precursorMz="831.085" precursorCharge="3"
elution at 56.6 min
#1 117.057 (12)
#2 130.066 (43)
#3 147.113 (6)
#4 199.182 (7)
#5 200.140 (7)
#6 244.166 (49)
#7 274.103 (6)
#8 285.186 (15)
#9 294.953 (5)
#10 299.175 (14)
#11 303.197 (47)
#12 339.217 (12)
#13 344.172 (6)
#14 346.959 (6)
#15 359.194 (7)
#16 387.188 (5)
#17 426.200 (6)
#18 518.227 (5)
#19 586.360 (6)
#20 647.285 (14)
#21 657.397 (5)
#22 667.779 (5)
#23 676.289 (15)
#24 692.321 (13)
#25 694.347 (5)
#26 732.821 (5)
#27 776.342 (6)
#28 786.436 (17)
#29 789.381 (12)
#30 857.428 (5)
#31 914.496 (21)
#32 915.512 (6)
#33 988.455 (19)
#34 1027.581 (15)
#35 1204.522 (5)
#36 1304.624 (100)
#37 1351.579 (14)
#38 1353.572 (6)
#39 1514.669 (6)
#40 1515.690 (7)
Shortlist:
  NLSLHEYMSM(+15.99)ELLQEAGVSVPK, probability 0.90
  NLSLHEYM(+15.99)SMELLQEAGVSVPK, probability 0.05
These differ only in where the modification sits.
PTMs: oxidation on M10
Calculated monoisotopic mass: 2490.2134 Da
Share of listed intensity explained: 37%
Protein: Succinate--CoA ligase [ADP-forming] subunit beta, mitochondrial (SUCLA2, Q9P2R7)
Neutral mass: 2490.233 Da
Order taken from the database: N1-E6, S9-E11, G17-V20
Fragment assignments (best match): 147.113 (y1) | 244.166 (y2) | 586.360 (y6) | 657.397 (y7) | 786.436 (y8) | 914.496 (y9) | 1027.581 (y10) | 694.347 (b6) | 857.428 (b7) | 988.455 (b8) | 1351.579 (b11) | 676.289 (b11++) | 732.821 (b12++) | 789.381 (b13++) | 1204.522 (b10-H2O) | 667.779 (b11-NH3++) | 200.140 (a2)

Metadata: The sample was taken from Homo sapiens. The digesting enzyme was trypsin. Peptide fragmentation: HCD.